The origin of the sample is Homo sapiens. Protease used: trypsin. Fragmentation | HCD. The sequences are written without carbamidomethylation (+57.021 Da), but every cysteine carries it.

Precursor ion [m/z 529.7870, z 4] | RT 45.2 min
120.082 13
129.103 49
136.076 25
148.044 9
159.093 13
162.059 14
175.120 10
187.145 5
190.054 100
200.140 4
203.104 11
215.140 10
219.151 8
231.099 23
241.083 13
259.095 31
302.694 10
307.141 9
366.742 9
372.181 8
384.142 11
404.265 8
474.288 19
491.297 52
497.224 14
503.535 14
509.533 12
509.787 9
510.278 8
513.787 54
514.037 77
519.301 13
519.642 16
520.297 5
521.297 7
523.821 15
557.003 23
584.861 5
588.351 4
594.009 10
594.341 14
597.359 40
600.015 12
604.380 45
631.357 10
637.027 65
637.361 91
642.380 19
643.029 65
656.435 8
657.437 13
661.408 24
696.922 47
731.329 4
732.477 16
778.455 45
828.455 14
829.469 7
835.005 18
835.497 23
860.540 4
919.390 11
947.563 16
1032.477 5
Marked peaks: 175.120 [y1] | 404.265 [y3] | 491.297 [y4] | 604.380 [y5] | 302.694 [y5^2+] | 732.477 [y6] | 366.742 [y6^2+] | 860.540 [y7] | 947.563 [y8] | 474.288 [y8^2+] | 523.821 [y9^2+] | 597.359 [y10^2+] | 661.408 [y11^2+] | 696.922 [y12^2+] | 778.455 [y13^2+] | 519.301 [y13^3+] | 835.005 [y14^2+] | 557.003 [y14^3+] | 600.015 [y15^3+] | 643.029 [y16^3+] | 190.054 [b1] | 588.351 [y10-18^2+] | 384.142 [b3-64] | 497.224 [b4-64] | 731.329 [b6-64] | 162.059 [a1] | 513.787 [precursor-64^4+] | 200.140 [internal AK] | 231.099 [internal EE-28] | 241.083 [internal EE-18] | 259.095 [internal EE] | 372.181 [internal EEI] | 120.082 [F immonium] | 136.076 [Y immonium] | 514.037 [precursor-64^4+ isotope]
Best match: [+42.0106]-M[+15.9949]EEIYAKFVSQKISKTR (prob. 0.99)
Mods: acetylation on the N-terminus and oxidation on M1 | Chemical formula: C94H154N24O29S | Calculated monoisotopic mass: 2115.1034 Da | Intensity explained: 65% | Bonds covered: 15 of 16 | From protein: Nucleoporin Nup43 (NUP43, Q8NFH3) | Protein positions: 1-17 | Stretches of unproven order: K15-T16